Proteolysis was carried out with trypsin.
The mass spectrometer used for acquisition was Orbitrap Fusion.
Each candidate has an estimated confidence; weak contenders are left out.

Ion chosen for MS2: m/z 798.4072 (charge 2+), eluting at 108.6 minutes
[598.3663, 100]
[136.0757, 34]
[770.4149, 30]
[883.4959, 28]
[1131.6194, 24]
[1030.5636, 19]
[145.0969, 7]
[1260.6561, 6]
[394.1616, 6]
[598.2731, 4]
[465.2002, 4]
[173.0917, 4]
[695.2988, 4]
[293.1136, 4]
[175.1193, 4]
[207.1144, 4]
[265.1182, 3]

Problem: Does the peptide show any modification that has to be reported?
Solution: No reportable modification.

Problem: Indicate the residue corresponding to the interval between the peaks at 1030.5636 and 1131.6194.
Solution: The observed gap, 101.0558, agrees with the residue mass of threonine (T), 101.0477.

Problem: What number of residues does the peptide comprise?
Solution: The peptide is 14 residues long.

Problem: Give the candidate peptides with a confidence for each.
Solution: TAYETFLGDPVNLR 99%

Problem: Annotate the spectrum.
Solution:
136.0757	Imm-Y
145.0969	a2
173.0917	b2
175.1193	y1
265.1182	internal-YE-CO
293.1136	internal-YE
394.1616	internal-YET
465.2002	b4
598.3663	y5
695.2988	b6-H2O
770.4149	y7
883.4959	y8
1030.5636	y9
1131.6194	y10
1260.6561	y11

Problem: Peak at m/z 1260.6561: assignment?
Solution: Peak at m/z 1260.6561, assigned y11: the last 11 residues (ETFLGDPVNLR), charge 1+.

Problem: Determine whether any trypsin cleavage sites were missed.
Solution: No missed sites.